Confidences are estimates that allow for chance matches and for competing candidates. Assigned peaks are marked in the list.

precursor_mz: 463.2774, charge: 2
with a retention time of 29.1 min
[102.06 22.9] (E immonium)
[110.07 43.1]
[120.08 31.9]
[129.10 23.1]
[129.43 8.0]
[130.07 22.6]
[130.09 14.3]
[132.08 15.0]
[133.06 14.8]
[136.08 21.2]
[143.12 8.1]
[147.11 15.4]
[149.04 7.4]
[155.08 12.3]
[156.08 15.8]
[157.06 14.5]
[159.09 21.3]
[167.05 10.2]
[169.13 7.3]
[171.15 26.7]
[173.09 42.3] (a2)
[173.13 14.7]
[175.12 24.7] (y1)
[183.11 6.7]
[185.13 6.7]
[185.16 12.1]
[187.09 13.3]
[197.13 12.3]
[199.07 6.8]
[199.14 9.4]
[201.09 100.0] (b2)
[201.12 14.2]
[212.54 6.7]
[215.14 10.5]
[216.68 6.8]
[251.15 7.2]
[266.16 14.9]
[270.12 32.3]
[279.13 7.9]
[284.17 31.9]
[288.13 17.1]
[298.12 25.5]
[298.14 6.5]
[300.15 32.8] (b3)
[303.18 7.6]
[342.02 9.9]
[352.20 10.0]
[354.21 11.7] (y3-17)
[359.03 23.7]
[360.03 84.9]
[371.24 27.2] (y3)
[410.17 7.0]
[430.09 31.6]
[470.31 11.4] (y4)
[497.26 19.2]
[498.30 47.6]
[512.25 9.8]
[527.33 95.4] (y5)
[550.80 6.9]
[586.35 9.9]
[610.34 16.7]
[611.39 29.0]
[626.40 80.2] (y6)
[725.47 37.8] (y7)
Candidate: AEVVGVPVR
Estimated confidence: high
Alternative assignments: nothing close
Modified residues: none
Chemical formula: C41H72N12O12
Share of listed intensity explained: 35%
Bond coverage: 6 of 8
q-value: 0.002
Observed mass: 924.540 Da
Order taken from the database: A1-E2, P7-V8

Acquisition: Species listed for the study: Homo sapiens and Mycobacterium tuberculosis H37Rv. The sample: material: exhaled breath condensate; extract: total protein, trypsin digest. Proteolytic enzyme: trypsin. Instrument for these spectra: Q Exactive HF-X.